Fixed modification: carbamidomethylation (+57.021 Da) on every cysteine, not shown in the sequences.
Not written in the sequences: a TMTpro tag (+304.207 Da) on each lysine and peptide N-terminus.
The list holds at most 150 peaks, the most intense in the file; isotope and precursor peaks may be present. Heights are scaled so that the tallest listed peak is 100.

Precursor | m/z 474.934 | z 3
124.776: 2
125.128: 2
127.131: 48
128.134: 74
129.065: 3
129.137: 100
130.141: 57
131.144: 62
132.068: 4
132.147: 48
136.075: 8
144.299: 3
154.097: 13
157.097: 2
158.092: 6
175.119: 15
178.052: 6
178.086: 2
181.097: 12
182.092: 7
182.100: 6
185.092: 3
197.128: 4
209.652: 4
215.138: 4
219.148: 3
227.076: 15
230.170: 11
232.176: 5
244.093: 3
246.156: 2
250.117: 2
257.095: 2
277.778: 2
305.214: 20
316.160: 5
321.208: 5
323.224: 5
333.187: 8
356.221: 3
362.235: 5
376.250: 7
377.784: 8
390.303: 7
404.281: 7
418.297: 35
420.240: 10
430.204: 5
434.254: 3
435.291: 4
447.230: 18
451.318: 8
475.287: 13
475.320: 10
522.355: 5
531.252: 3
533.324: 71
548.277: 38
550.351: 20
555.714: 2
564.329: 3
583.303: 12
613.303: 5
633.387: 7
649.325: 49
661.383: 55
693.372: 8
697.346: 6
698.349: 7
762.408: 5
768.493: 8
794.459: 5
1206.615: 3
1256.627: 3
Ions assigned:
175.119 y(1) +R
246.156 y(2) +A
333.187 y(3) +S
447.230 y(4) +N
548.277 y(5) +T
649.325 y(6) +T
762.408 y(7) +L
418.297 b(1) +L
533.324 b(2) +D
661.383 b(3) +Q
158.092 y(1)-17
316.160 y(3)-17
430.204 y(4)-17
531.252 y(5)-17
390.303 a(1)
633.387 a(3)
197.128 int LT-18
215.138 int LT
244.093 int DQ
305.214 whole tag
127.131 reporter
128.134 reporter
129.137 reporter
130.141 reporter
131.144 reporter
132.147 reporter
Potential peptides:
- LDQLTTNSAR - 99%
Modified residues: only the fixed ones
Share of listed intensity explained: 72%
Bond coverage: 9 of 9
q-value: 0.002
From protein: Glial fibrillary acidic protein (Gfap, P47819)
Location: 125-134
Species: Rattus norvegicus
Neutral mass: 1421.780 Da

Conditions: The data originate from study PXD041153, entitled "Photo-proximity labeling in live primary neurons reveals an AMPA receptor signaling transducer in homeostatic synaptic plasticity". Sample: Rattus norvegicus. Experimental condition: material: primary neurons. The digestion used trypsin. For these measurements the instrument was Orbitrap Exploris 480. Fragments with a clear isotope pattern were recalculated as singly charged ions.